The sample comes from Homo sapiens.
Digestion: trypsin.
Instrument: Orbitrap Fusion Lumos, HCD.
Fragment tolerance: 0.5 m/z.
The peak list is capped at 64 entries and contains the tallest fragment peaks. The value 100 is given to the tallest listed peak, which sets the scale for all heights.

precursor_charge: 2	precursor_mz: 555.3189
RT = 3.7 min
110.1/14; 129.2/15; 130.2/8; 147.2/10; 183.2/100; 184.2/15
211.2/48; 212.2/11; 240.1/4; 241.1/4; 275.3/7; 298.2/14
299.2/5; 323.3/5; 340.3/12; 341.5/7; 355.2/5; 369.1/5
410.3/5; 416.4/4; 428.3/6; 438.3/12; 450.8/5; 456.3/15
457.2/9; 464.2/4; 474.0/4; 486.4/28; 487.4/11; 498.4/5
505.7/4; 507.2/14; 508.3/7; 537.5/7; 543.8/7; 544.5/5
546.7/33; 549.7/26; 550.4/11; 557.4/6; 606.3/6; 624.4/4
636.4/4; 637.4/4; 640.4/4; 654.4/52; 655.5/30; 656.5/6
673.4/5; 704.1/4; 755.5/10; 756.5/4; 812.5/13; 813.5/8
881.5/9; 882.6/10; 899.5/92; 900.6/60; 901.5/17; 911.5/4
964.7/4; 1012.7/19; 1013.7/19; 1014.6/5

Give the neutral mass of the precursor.
1108.623 Da, obtained as 2 × (m/z − 1.00728).

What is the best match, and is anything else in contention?
- PLSGTPAPNKK (confidence 99%)

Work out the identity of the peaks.
147.2 (y1), 275.3 (y2), 486.4 (y4), 557.4 (y5), 654.4 (y6), 755.5 (y7), 812.5 (y8), 899.5 (y9), 1012.7 (y10), 507.2 (y10²⁺), 211.2 (b2), 298.2 (b3), 355.2 (b4), 456.3 (b5), 624.4 (b7), 129.2 (y1-H2O), 637.4 (y6-NH3), 881.5 (y9-H2O), 438.3 (b5-H2O), 606.3 (b7-H2O), 183.2 (a2), 428.3 (a5), 546.7 (p-H2O²⁺), 487.4 (y4+i), 756.5 (y7+i), 813.5 (y8+i), 900.6 (y9+i)

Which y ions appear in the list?
y1, y2, y4, y5, y6, y7, y8, y9 and y10.